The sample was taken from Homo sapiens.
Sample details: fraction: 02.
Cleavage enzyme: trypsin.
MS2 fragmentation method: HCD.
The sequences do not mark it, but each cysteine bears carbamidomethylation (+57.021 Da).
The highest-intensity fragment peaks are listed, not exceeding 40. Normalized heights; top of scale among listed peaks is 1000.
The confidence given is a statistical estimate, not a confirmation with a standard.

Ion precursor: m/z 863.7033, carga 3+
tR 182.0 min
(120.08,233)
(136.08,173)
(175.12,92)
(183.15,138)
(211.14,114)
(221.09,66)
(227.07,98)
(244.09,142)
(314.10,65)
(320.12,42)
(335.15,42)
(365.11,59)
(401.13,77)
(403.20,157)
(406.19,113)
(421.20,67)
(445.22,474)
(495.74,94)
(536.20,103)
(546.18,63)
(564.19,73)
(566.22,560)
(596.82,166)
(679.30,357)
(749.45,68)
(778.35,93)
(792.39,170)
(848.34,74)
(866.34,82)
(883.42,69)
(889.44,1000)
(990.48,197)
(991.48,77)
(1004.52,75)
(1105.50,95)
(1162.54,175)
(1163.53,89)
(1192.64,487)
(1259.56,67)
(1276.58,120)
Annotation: 175.12 y1 +R; 335.15 y2 +C; 406.19 y3 +A; 566.22 y4 +C; 679.30 y5 +I; 792.39 y6 +L; 889.44 y7 +P; 445.22 y7++; 990.48 y8 +T; 495.74 y8++; 1105.50 y9 +D; 1162.54 y10 +G; 1276.58 y11 +N; 866.34 b8; 1259.56 y11-NH3; 227.07 b2-H2O; 314.10 b3-H2O; 401.13 b4-H2O; 564.19 b5-H2O; 848.34 b8-H2O; 183.15 internal-PL-CO; 211.14 internal-PL; 244.09 internal-QD; 320.12 internal-DGF; 120.08 imm(F); 136.08 imm(Y)
Proposed peptide: EDSSYANVQDGFNGDTPLICACR (0.99)
Chemical formula: C106H161N31O41S2; Calculated monoisotopic mass: 2588.0908 Da; Mass error: -1.0 ppm; Explained intensity: 75%; Bonds covered: 12 of 22; Protein: Ankyrin repeat domain-containing protein 22 (ANKRD22, Q5VYY1); Protein's organism: Homo sapiens; Neutral mass: 2588.088 Da; Stretches of unproven order: E1-V8, Q9-F12